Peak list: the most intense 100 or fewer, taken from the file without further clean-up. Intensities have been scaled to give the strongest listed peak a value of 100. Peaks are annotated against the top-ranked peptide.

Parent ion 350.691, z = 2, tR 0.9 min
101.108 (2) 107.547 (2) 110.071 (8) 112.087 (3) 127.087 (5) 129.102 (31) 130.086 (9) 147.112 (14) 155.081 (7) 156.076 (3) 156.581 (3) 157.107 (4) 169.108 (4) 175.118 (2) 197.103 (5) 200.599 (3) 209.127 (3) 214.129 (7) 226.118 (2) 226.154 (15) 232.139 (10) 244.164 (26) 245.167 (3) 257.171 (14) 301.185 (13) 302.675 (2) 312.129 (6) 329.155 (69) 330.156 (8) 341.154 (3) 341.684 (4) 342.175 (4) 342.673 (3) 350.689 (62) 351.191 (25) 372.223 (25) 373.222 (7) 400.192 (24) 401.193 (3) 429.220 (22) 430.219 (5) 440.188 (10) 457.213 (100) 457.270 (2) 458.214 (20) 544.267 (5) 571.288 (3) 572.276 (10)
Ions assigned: 147.112 [y1 +K], 244.164 [y2 +P], 301.185 [y3 +G], 372.223 [y4 +A], 544.267 [y6 +GD], 214.129 [b2 +RG], 329.155 [b3 +D], 400.192 [b4 +A], 200.599 [b4(2+)], 457.213 [b5 +G], 129.102 [y1-18], 130.086 [y1-17], 226.154 [y2-18], 197.103 [b2-17], 312.129 [b3-17], 440.188 [b5-17], 429.220 [a5], 341.684 [precursor-18(2+)], 342.175 [precursor-17(2+)], 350.689 [precursor(2+)], 127.087 [int(GP-28)], 155.081 [int(GP)], 226.118 [int(AGP)], 101.108 [imm. K], 112.087 [imm. R-17], 245.167 [y2 isotope], 330.156 [b3 isotope], 351.191 [precursor(2+) isotope], 401.193 [b4 isotope], 430.219 [a5 isotope], 458.214 [b5 isotope]
Peptide candidates:
#1 RGDAGPK, almost certain
Mods: none
Molecular formula: C28H49N11O10
Calculated monoisotopic mass: 699.3664 Da
Intensity explained: 87%
Backbone bonds with an ion: 6 of 6
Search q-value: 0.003
Residues the ladder does not order: none

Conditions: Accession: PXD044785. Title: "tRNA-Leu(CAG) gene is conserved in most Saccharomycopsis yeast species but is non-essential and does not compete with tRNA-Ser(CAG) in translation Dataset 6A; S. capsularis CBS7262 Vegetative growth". Organism of origin: Saccharomycopsis capsularis. Cells scraped from YPD agar; Preomics iST lysis, LysC/trypsin digestion, optional iST column fractionation; C18 nanoLC (60 min for fractions, 180 min for whole lysate) on Q Exactive, DDA top-12 HCD. Protein cleavage by trypsin. Recorded with HCD fragmentation (instrument: Q Exactive).